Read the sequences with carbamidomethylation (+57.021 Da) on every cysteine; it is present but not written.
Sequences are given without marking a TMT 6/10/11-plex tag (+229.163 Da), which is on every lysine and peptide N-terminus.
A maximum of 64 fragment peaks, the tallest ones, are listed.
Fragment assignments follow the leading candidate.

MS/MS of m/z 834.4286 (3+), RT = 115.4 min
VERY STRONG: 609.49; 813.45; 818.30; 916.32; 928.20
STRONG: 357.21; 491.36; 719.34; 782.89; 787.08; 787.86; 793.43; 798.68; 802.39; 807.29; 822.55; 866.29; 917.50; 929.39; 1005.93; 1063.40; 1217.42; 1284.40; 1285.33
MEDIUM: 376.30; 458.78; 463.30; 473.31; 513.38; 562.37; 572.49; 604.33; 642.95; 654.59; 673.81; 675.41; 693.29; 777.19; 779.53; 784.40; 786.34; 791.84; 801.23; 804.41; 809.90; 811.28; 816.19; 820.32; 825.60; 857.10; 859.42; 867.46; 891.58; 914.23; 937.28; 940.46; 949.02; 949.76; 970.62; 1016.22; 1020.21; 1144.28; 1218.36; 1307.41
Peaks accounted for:
376.30	y1
458.78	y6++
463.30	y2
609.49	y9++
642.95	b11++
784.40	b14-H2O++
787.86	y12++
793.43	b14++
801.23	y5-H2O
822.55	y13++
857.10	b7
916.32	y6
917.50	y6 isotope
928.20	b8
929.39	b8 isotope
1020.21	b18++
1063.40	y7
1217.42	y9
1218.36	y9 isotope
1284.40	b11
1285.33	b11 isotope
Likeliest peptide: DAASGPEAPMQPGFPENLSK
Confidence in the match: very likely
Alternative assignments: none close
Elemental formula: C104[13C]8H175N25[15N]2O35S
Monoisotopic mass: 2500.2674 Da
Mass error: -1.4 ppm
Share of listed intensity explained: 42%
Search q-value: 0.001
Source protein: 2-aminoethanethiol dioxygenase (ADO, Q96SZ5)
Order not fixed by the main ion series: D1-E7, P9-Q11, P12-G13, P15-L18

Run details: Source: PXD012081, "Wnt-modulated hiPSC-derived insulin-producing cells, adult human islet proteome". The sample was taken from Homo sapiens. The sample: run type: fraction series; material: hiPSC-derived pancreatic endocrine cells and adult pancreatic islets (mixed in TMT pool); extract: basic pH reversed-phase peptide fraction. The sample was digested using trypsin. Fragmentation: CID; instrument: Orbitrap Fusion. Fragment tolerance: 0.5 m/z.